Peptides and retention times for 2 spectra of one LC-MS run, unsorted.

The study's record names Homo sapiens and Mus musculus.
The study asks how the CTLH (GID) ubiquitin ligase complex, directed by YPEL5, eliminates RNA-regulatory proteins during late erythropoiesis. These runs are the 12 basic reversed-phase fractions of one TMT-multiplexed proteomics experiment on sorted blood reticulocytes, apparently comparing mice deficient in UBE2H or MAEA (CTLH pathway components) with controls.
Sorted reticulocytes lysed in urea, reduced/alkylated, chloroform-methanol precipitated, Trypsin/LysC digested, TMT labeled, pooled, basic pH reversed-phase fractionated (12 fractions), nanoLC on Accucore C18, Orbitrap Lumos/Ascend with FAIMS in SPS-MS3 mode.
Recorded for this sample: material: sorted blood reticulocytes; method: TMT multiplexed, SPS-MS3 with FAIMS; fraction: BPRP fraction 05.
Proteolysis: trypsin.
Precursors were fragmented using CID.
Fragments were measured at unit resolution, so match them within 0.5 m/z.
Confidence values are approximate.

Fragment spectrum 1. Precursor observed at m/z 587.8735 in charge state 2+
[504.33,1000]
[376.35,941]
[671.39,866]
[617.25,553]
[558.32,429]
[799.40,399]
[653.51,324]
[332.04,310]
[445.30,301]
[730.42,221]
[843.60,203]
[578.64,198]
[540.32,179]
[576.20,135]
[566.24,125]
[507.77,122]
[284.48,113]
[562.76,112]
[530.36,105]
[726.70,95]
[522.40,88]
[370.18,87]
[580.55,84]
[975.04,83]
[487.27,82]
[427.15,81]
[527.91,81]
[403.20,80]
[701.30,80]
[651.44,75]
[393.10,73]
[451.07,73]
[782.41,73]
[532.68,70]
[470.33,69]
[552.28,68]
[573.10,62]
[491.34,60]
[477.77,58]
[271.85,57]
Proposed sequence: SMLLLLQK(+229.16)
Confidence in the match: 99%
Interpreted peaks: 504.33 is y2; 376.35 is y1; 671.39 is b6; 617.25 is y3; 558.32 is b5; 799.40 is b7; 332.04 is b3; 445.30 is b4; 730.42 is y4; 843.60 is y5; 578.64 is parent-H2O^2+; 540.32 is b5-H2O; 530.36 is a5; 487.27 is y2-NH3; 427.15 is b4-H2O; 782.41 is b7-NH3
tR = 73.0 min

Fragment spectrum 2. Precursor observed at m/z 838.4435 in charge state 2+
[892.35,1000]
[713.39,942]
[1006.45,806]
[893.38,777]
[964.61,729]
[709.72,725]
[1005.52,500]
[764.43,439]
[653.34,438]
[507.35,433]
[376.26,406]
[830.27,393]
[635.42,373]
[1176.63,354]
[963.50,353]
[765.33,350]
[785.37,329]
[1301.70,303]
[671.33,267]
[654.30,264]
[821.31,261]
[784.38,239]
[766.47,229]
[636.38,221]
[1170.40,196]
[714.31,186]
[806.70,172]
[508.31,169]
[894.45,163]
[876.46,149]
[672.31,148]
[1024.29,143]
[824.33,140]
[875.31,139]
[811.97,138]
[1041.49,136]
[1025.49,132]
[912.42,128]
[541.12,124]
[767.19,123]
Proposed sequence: EELEGLIQEQMK(+229.16)
Confidence in the match: 99%
Interpreted peaks: 892.35 is y5; 709.72 is y10^2+; 1005.52 is y6; 764.43 is y4; 653.34 is b6-H2O or y9^2+; 507.35 is y2; 376.26 is y1; 830.27 is parent-NH3^2+; 635.42 is y3; 671.33 is b6; 784.38 is b7; 508.31 is y2 isotope; 672.31 is b6 isotope; 1041.49 is b9; 912.42 is b8
tR = 55.8 min